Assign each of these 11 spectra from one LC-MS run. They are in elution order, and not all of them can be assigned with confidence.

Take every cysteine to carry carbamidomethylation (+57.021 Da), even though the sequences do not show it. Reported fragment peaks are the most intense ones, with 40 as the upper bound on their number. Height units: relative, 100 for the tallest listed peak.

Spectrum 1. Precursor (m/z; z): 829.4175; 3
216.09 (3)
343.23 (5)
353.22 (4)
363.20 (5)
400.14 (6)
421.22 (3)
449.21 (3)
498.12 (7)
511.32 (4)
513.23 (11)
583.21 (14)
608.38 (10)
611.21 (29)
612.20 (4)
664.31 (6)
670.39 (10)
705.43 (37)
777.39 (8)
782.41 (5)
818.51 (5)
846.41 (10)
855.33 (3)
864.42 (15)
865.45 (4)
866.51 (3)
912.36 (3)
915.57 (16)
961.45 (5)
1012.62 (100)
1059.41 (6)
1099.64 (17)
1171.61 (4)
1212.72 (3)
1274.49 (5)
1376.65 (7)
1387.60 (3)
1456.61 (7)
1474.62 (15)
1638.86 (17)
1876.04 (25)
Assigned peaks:
343.23,y3
353.22,y7(2+)
363.20,PPPA internal
400.14,b4-H3PO4
498.12,b4
511.32,y5
513.23,b5-H3PO4
583.21,a5
608.38,y6
611.21,b5
664.31,PFGFSQ internal
705.43,y7
818.51,y8
855.33,b7
912.36,b8
915.57,y9
961.45,b9-H3PO4
1012.62,y10
1059.41,b9
1099.64,y11
1212.72,y12
1274.49,b11
1376.65,b13-H3PO4
1387.60,b12
1456.61,b13-H2O
1474.62,b13
1876.04,y18
Putative peptide: SQS[+79.9663]DIPFGFSQLSPPLPPPAPVK
How sure: toss-up, 60%
Other contenders: S[+79.9663]QSDIPFGFSQLSPPLPPPAPVK (long shot, 35%)
Too few site-determining ions to place the modification firmly.

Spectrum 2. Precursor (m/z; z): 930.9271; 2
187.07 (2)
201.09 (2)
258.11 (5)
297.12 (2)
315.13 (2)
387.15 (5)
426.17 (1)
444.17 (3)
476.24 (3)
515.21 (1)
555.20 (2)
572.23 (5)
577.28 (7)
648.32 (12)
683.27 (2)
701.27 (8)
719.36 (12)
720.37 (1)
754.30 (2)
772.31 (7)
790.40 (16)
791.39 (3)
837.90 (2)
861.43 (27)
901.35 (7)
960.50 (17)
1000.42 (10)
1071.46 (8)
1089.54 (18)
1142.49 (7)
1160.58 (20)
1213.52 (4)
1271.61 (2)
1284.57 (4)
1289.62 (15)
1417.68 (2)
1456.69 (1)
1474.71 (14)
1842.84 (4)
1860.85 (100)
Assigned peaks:
187.07,b2
201.09,AE internal
258.11,b3
297.12,EGQ-H2O internal
315.13,EGQ internal
387.15,b4
444.17,b5
476.24,y4
555.20,b6-NH3
572.23,b6
577.28,y5
648.32,y6
683.27,b7-H2O
701.27,b7
719.36,y7
754.30,b8-H2O
772.31,b8
790.40,y8
837.90,y17(2+)
861.43,y9
901.35,b9
960.50,y10
1000.42,b10
1071.46,b11
1089.54,y11
1142.49,b12
1160.58,y12
1213.52,b13
1271.61,y13-H2O
1284.57,b14
1289.62,y13
1417.68,y14
1456.69,y15-H2O
1474.71,y15
1860.85,parent
Putative peptide: DAAEGQEAEVAAAATEEAK
How sure: near certain, 99%
Theoretical neutral mass: 1859.8385 Da
Share of listed intensity explained: 97%
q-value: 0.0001

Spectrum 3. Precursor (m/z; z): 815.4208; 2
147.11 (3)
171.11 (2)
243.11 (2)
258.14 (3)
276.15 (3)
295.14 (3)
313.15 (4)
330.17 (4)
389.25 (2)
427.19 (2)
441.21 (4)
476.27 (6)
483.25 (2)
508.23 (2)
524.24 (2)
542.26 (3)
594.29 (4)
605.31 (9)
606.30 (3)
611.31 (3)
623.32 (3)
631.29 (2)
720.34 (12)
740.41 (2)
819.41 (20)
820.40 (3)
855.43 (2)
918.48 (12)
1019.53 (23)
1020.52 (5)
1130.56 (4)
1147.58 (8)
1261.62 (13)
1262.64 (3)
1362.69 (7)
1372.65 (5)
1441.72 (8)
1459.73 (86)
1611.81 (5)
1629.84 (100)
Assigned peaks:
147.11,y1
171.11,b2
243.11,NQ internal
258.14,y2-H2O
276.15,y2
295.14,PTN-H2O internal
313.15,PTN internal
441.21,PTNQ internal
476.27,y4
483.25,b5
542.26,PTNQT internal
594.29,b6-NH3
605.31,y5
611.31,b6
720.34,y6
819.41,y7
918.48,y8
1019.53,y9
1130.56,y10-NH3
1147.58,y10
1261.62,y11
1362.69,y12
1441.72,y13-H2O
1459.73,y13
1629.84,parent
Putative peptide: GLPTNQTVVDESLEK
How sure: near certain, 99%
Theoretical neutral mass: 1628.8257 Da
Share of listed intensity explained: 89%
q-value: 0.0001

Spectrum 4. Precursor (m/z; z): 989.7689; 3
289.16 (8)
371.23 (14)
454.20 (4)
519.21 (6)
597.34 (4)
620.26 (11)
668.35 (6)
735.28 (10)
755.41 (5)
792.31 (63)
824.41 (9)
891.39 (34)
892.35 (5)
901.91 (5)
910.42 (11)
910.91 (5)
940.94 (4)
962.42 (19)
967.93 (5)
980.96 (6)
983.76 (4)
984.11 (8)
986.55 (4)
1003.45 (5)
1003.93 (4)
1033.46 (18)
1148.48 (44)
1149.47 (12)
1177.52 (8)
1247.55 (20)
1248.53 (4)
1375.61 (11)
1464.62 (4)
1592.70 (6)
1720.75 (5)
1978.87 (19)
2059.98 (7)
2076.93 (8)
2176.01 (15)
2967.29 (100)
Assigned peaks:
289.16,y2
371.23,b3
519.21,y4
620.26,y5
668.35,b6
735.28,y6
755.41,b7
792.31,y7
824.41,b8-H3PO4
891.39,y8
901.91,b17-NH3(2+)
910.42,b17(2+)
962.42,y9
967.93,b18(2+)
983.76,parent-H2O(3+)
984.11,parent-NH3(3+)
1003.45,b19(2+)
1033.46,y10
1148.48,y11
1177.52,b11
1247.55,y12
1375.61,y13
1464.62,b14
1592.70,b15
1720.75,b16
2076.93,b20
2176.01,b21
2967.29,parent
Putative peptide: KIEPEASS[+79.9663]PSASEAQQVDAAVGDTDDNR
How sure: very likely, 85%
Other contenders: KIEPEASSPS[+79.9663]ASEAQQVDAAVGDTDDNR (long shot, 5%)
Too few site-determining ions to place the modification firmly.
Theoretical neutral mass: 2966.2778 Da
Share of listed intensity explained: 86%
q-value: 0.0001

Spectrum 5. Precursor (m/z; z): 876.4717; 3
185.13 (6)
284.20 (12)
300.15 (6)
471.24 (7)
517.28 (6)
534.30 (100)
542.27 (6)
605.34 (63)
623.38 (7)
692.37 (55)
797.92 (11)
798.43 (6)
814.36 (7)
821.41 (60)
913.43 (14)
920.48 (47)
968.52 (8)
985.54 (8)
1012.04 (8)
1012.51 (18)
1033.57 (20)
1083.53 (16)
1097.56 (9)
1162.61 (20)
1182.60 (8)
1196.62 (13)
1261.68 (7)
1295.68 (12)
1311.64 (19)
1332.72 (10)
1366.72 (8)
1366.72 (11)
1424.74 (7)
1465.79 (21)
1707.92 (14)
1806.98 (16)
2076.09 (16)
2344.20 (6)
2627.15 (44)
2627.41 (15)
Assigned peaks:
185.13,b2
284.20,b3
300.15,AVE internal
471.24,ELVE internal
517.28,y9(2+)
534.30,y4
605.34,y5
623.38,b6
692.37,y6
821.41,y7
920.48,y8
1033.57,y9
1097.56,b11
1162.61,y10
1196.62,b12
1261.68,y11
1295.68,b13
1332.72,y12
1366.72,b14
1465.79,b15
1707.92,b17
1806.98,b18
2076.09,b21-H2O
2344.20,y22
2627.41,parent
Putative peptide: ALVPLESSADNVVAVELVESAPVYR
How sure: near certain, 99%
Theoretical neutral mass: 2626.3854 Da
Share of listed intensity explained: 75%
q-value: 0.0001

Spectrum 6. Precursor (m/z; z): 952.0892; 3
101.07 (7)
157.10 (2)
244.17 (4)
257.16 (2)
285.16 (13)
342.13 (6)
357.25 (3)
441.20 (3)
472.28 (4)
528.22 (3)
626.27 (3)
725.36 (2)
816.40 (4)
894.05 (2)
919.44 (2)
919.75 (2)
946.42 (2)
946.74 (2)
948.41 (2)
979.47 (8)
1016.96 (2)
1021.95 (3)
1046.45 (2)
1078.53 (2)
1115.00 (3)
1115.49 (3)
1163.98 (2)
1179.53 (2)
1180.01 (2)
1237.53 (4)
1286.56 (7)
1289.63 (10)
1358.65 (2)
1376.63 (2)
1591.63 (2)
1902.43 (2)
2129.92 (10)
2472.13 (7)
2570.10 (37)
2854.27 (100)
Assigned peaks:
157.10,b2
244.17,y2
257.16,a3
285.16,b3
342.13,PDE internal
357.25,y3
441.20,PDEV internal
472.28,y4
626.27,b6
725.36,b7
816.40,y7
919.44,parent-H3PO4(3+)
946.42,parent-NH3(3+)
948.41,y17(2+)
979.47,y8
1021.95,y18(2+)
1078.53,y9
1115.00,y20(2+)
1179.53,y21(2+)
1289.63,y11
1358.65,y12-H3PO4
2129.92,y19
2472.13,y23-H3PO4
2570.10,y23
2854.27,parent
Putative peptide: VGQPDEVSFSGASHS[+79.9663]PNVYSQEDLPK
How sure: likely, 80%
Other contenders: VGQPDEVSFS[+79.9663]GASHSPNVYSQEDLPK (long shot, 10%); VGQPDEVSFSGAS[+79.9663]HSPNVYSQEDLPK (long shot, 10%)
Too few site-determining ions to place the modification firmly.

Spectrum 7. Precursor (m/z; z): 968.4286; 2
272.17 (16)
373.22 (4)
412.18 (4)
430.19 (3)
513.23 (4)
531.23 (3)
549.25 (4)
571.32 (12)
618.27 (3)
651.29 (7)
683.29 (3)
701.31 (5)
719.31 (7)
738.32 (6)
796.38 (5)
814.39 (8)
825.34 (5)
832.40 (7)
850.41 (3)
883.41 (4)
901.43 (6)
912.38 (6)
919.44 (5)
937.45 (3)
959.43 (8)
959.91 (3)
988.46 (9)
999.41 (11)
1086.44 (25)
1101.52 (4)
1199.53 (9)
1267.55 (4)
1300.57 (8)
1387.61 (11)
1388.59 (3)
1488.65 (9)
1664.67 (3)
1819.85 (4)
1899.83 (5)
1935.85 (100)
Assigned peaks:
272.17,y2
373.22,y3
430.19,b5-H2O
531.23,b6-H2O
549.25,b6
571.32,y5
618.27,b7-H2O
719.31,b8-H2O
738.32,y6
814.39,y8-H3PO4
825.34,y7
832.40,b9-H2O
850.41,b9
901.43,y9-H3PO4
912.38,y8
919.44,parent-H3PO4(2+)
937.45,b10
959.43,parent-H2O(2+)
959.91,parent-NH3(2+)
988.46,y10-H3PO4
999.41,y9
1086.44,y10
1199.53,y11
1267.55,b14-H3PO4
1300.57,y12
1387.61,y13
1488.65,y14
1664.67,b17
1935.85,parent
Putative peptide: SSTTATSTLSSSSS[+79.9663]PTTPR
How sure: very likely, 90%
Theoretical neutral mass: 1934.8470 Da
Share of listed intensity explained: 86%
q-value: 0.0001

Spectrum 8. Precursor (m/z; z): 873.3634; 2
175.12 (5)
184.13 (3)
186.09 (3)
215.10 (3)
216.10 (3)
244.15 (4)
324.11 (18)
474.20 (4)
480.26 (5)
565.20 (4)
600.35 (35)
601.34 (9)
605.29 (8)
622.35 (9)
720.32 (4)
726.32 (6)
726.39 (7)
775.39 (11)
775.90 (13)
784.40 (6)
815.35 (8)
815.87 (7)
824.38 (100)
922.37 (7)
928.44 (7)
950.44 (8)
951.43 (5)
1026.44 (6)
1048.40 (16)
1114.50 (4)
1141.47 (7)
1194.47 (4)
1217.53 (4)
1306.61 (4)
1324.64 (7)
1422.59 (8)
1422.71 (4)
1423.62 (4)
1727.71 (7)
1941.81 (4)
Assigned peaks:
175.12,y1
324.11,b2
565.20,b10-NH3(2+)
600.35,y5
605.29,b5
720.32,b6
726.39,y7-H3PO4
824.38,y7
922.37,b8
928.44,y9-H3PO4
1026.44,y9
1048.40,b10-H3PO4
1114.50,y11-H3PO4
1141.47,y10
1194.47,y11-H2O
1324.64,y13-H3PO4
Putative peptide: RS[+79.9663]PLADSDGS[+79.9663]PSLQR
How sure: very likely, 95%
Theoretical neutral mass: 1744.7183 Da
Share of listed intensity explained: 62%
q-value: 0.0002

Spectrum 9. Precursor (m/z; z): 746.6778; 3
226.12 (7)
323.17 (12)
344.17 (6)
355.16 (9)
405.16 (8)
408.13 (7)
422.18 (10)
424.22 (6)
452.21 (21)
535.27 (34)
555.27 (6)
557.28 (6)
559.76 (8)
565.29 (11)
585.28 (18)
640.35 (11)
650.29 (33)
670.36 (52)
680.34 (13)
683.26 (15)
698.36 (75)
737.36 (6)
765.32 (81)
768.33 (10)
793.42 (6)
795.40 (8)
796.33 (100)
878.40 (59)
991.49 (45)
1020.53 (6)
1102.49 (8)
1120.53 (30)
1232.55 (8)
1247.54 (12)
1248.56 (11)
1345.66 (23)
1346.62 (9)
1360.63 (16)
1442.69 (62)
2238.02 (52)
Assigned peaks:
323.17,PPQ internal
355.16,PQE internal
405.16,y3-NH3
422.18,y3
452.21,PPQE internal
535.27,y4
559.76,b10(2+)
585.28,b6-H3PO4
650.29,y5
683.26,b6
698.36,b7-H3PO4
737.36,b13(2+)
765.32,y6
795.40,b8-H3PO4
796.33,b7
878.40,y7
991.49,y8
1020.53,b10-H3PO4
1120.53,y9
1247.54,b11
1345.66,y11
1360.63,b12
1442.69,y12
2238.02,parent
Putative peptide: SSS[+79.9663]RGQLPPQELLDDLCSR
How sure: long shot, 35%
Other contenders: SS[+79.9663]SRGQLPPQELLDDLCSR (long shot, 35%); S[+79.9663]SSRGQLPPQELLDDLCSR (long shot, 30%)
Too few site-determining ions to place the modification firmly.

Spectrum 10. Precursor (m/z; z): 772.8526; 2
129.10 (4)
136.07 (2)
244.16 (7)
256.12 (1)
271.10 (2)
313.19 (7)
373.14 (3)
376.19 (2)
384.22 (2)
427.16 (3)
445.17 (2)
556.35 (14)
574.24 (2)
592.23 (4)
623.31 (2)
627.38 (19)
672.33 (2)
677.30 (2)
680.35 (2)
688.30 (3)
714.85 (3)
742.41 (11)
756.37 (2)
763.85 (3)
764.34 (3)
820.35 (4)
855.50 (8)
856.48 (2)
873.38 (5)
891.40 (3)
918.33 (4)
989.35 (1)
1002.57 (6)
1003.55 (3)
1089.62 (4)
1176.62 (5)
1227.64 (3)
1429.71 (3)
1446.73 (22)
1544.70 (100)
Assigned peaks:
244.16,y2
271.10,b3-H3PO4
313.19,PSK internal
376.19,FLD internal
384.22,APSK internal
445.17,b5-H3PO4
556.35,y5
592.23,b6-H3PO4
627.38,y6
672.33,y12(2+)
680.35,y13-H3PO4(2+)
742.41,y7
763.85,parent-H2O(2+)
764.34,parent-NH3(2+)
820.35,b8-H3PO4
855.50,y8
918.33,b8
989.35,b9
1002.57,y9
1176.62,y11
1544.70,parent
Putative peptide: SNS[+79.9663]SSFLDAPSKPK
How sure: likely, 80%
Other contenders: S[+79.9663]NSSSFLDAPSKPK (long shot, 10%)
Too few site-determining ions to place the modification firmly.

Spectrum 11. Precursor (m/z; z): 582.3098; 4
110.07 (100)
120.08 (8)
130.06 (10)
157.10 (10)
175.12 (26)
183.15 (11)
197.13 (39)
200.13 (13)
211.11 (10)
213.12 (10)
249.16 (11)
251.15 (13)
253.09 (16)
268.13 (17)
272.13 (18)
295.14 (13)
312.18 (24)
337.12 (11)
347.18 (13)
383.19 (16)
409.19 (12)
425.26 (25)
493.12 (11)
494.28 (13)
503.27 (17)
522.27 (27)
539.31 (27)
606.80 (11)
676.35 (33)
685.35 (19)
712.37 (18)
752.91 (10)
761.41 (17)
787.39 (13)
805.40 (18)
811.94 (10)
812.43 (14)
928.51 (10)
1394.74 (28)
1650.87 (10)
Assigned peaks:
110.07,Imm-H
175.12,y1
272.13,b2
312.18,y2
409.19,b3
425.26,y3
539.31,y4
606.80,b9(2+)
676.35,y5
685.35,b5
752.91,b12-NH3(2+)
761.41,b12(2+)
787.39,y6-H2O
805.40,y6
812.43,y13-H2O(2+)
1650.87,b13
Putative peptide: RDHLYLEREPLVEHNIHR
How sure: near certain, 99%
Theoretical neutral mass: 2325.2090 Da
Share of listed intensity explained: 52%
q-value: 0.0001

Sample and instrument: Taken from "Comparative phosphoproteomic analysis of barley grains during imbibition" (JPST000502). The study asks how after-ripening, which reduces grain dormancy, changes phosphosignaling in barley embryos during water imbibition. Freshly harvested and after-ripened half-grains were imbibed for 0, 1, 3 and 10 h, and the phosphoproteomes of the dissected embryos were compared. The sample: organism: Hordeum vulgare; strain: Golden Promise; material: embryo; extract: phosphopeptide enrichment (HAMMOC, titania). Digestion: trypsin. Mass spectrometer used: TripleTOF 5600.